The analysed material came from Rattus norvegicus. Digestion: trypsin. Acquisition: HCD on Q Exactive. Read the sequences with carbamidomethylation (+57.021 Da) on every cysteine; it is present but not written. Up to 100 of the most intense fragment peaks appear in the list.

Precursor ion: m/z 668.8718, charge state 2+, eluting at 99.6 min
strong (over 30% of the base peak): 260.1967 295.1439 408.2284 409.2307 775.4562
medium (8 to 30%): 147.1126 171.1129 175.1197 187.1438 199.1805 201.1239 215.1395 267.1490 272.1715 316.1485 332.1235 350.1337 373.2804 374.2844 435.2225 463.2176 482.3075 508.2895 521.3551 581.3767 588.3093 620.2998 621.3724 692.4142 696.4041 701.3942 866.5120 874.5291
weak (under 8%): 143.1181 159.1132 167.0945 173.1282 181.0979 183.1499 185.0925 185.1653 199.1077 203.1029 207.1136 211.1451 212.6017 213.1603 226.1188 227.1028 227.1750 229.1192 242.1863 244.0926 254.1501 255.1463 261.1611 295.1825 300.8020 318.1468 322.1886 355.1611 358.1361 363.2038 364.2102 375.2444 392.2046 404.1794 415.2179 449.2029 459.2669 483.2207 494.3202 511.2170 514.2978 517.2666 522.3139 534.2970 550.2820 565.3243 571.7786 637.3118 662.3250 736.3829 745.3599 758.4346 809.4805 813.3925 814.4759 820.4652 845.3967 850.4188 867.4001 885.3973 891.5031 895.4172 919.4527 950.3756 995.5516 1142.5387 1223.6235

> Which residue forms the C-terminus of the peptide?
Arginine, written R.

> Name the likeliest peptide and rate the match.
FSDLVPIGVPHR, 99%

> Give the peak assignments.
175.1197 -> y1, 409.2307 -> y3, 508.2895 -> y4, 565.3243 -> y5, 775.4562 -> y7, 874.5291 -> y8, 350.1337 -> b3, 463.2176 -> b4, 392.2046 -> y3-NH3, 758.4346 -> y7-NH3, 332.1235 -> b3-H2O, 207.1136 -> a2, 435.2225 -> a4, 254.1501 -> GVP internal, 316.1485 -> SDL internal, 415.2179 -> SDLV internal
Apparently also in the isolation window: TPQDAEKDPSKPEQVEAQALSVFR [z=4] - 199.1077 -> b2, 322.1886 -> y2, 621.3724 -> y5, 820.4652 -> y7, 885.3973 -> b8, 891.5031 -> y8